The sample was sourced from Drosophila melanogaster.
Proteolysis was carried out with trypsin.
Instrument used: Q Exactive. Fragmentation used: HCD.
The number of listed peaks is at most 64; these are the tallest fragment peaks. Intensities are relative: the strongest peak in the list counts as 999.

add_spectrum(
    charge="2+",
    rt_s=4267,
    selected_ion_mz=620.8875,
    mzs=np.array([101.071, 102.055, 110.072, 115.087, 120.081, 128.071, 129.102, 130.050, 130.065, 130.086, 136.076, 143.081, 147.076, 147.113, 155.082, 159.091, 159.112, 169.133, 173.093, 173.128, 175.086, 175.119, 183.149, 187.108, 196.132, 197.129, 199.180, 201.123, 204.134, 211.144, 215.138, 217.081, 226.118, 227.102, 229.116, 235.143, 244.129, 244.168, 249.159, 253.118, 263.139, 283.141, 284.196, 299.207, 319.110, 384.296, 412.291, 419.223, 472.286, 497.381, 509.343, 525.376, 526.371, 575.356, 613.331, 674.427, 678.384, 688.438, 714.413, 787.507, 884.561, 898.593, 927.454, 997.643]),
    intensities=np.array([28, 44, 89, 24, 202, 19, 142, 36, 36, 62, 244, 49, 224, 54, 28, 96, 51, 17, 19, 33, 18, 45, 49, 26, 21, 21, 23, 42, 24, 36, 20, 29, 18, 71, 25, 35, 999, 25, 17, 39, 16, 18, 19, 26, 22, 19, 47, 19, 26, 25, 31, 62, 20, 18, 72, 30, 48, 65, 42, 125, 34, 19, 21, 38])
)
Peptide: KAVIIYVPIPQ (confidence 99%)
Modifications: none | Molecular formula: C61H101N13O14 | Theoretical neutral mass: 1239.7591 Da | Precursor error: +1.1 ppm | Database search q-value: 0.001 | Specificity: one end was not made by the enzyme
Fragment ions: 101.071 [imm Q], 130.050 [y(1)-NH3], 136.076 [imm Y], 147.076 [y(1)], 169.133 [int VP-CO], 183.149 [int PI-CO], 197.129 [int VP], 211.144 [int PI], 226.118 [y(2)-H2O], 227.102 [y(2)-NH3], 235.143 [int YV-CO], 244.129 [y(2)], 263.139 [int YV], 284.196 [int AVI], 299.207 [b(3)], 384.296 [a(4)], 412.291 [b(4)], 497.381 [a(5)], 525.376 [b(5)], 688.438 [b(6)], 787.507 [b(7)], 884.561 [b(8)], 997.643 [b(9)]